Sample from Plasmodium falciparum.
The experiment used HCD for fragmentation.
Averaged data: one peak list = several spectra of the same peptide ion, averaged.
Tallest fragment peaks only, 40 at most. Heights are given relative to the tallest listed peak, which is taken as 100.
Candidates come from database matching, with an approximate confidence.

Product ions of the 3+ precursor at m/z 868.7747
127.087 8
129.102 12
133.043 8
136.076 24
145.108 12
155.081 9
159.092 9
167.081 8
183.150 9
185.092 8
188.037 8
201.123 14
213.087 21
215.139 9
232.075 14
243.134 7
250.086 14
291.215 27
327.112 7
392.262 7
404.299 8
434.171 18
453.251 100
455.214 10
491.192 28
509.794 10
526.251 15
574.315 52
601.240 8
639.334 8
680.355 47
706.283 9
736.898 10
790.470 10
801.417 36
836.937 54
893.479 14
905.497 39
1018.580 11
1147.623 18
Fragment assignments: internal GP-CO = 127.087 | imm(C(cam)) = 133.043 | intact tag = 145.108 | internal GP = 155.081 | internal PS-H2O = 167.081 | internal PS = 185.092 | internal LS = 201.123 | internal PD = 213.087 | internal TI = 215.139 | y2-H2O = 232.075 | internal IE = 243.134 | y2 = 250.086 | y4 = 434.171 | b6++ = 453.251 | internal DIEP = 455.214 | y5 = 491.192 | b7++ = 509.794 | internal PDIEA = 526.251 | b8++ = 574.315 | y6-H2O = 601.240 | internal PDIEAL = 639.334 | b10++ = 680.355 | y7 = 706.283 | b11++ = 736.898 | b5 = 790.470 | b12++ = 801.417 | b13++ = 836.937 | b14++ = 893.479 | b6 = 905.497 | b7 = 1018.580 | b8 = 1147.623
Rank 1: [iTRAQ4plex]-RFQTIDIEPDIEALLSQGPSC[Carbamidomethyl]A
Assignment confidence: 99%
PTMs: an iTRAQ 4-plex tag on the N-terminus and carbamidomethylation on C21
Theoretical neutral mass: 2603.3023 Da
Intensity explained: 85%
Bonds covered: 13 of 21
Stretches of unproven order: R1-I5, P9-D10, S16-Q17, P19-S20, C21-A22